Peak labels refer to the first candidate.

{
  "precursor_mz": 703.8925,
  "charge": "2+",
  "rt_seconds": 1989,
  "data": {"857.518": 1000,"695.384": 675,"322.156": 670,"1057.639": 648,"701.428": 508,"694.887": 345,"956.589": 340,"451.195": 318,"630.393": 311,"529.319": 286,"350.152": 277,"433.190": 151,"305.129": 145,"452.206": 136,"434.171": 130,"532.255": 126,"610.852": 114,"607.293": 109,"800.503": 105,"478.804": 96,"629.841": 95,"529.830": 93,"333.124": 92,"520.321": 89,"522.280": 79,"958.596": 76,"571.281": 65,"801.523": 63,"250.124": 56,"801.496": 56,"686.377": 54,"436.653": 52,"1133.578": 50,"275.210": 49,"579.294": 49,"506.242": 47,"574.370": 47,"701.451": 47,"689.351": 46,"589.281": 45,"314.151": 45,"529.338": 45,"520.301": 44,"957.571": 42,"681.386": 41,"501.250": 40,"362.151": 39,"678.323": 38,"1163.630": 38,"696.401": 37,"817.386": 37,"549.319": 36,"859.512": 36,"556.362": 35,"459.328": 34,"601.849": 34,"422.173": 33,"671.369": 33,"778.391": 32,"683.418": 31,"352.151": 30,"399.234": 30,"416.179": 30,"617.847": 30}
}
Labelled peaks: 275.210 (y2); 459.328 (y4); 630.393 (y6); 701.428 (y7); 800.503 (y8); 857.518 (y9); 956.589 (y10); 478.804 (y10^2+); 1057.639 (y11); 529.319 (y11^2+); 610.852 (y12^2+); 350.152 (b2); 451.195 (b3); 607.293 (b5); 520.321 (y11-H2O^2+); 601.849 (y12-H2O^2+); 433.190 (b3-H2O); 532.255 (b4-H2O); 589.281 (b5-H2O); 322.156 (a2); 579.294 (a5); 694.887 (prec-H2O^2+); 695.384 (prec-NH3^2+)
Call: WYTVGVAGNAIKK
Conf.: confident
Mods: none | Chemical formula: C66H103N17O17 | Monoisotopic mass: 1405.7718 Da | Mass error: -1.0 ppm | Intensity explained: 74% | Bonds covered: 9 of 12 | Neutral mass: 1405.770 Da | Order not fixed by the main ion series: G8-N9, A10-I11

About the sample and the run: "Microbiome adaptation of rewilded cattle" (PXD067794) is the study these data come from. The sample analysed here came from Bos taurus. Recorded for this sample: material: feces; setting: rewilded free-ranging herd, forest and coastal foraging; extract: microbial cell protein, in-gel tryptic digest. Proteins were cut into peptides with trypsin. The mass spectrometer used for acquisition was timsTOF Pro.